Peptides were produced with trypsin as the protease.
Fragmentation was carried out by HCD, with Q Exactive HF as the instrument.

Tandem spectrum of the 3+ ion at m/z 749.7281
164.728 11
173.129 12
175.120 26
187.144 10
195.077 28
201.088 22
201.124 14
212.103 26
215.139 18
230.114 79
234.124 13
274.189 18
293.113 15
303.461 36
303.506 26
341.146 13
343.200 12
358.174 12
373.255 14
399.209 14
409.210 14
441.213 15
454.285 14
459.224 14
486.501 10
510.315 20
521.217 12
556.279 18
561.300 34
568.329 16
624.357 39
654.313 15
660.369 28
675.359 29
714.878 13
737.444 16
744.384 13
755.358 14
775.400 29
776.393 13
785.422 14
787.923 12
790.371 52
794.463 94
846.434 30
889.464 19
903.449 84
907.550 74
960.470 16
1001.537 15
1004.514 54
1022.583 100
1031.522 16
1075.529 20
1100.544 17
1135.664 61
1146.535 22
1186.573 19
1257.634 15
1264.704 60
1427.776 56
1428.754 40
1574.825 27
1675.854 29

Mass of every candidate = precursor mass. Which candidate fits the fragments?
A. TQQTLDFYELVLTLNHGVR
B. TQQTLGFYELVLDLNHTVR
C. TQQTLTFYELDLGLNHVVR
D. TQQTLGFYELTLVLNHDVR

Candidate C: TQQTLTFYELDLGLNHVVR.

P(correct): 99%
Annotation: 1022.583: y9; 794.463: y7; 230.114: b2; 907.550: y8; 1135.664: y10; 1264.704: y11; 1427.776: y12; 624.357: y5; 1675.854: y14; 1574.825: y13; 175.120: y1; 212.103: b2-18; 510.315: y4; 274.189: y2; 215.139: internal-TL; 737.444: y6; 568.329: y10(2+); 293.113: internal-YE; 441.213: b4-18; 454.285: y8(2+); 373.255: y3; 459.224: b4; 341.146: b3-17; 787.923: y13(2+); 358.174: b3; 343.200: internal-QTL; 187.144: internal-TL-28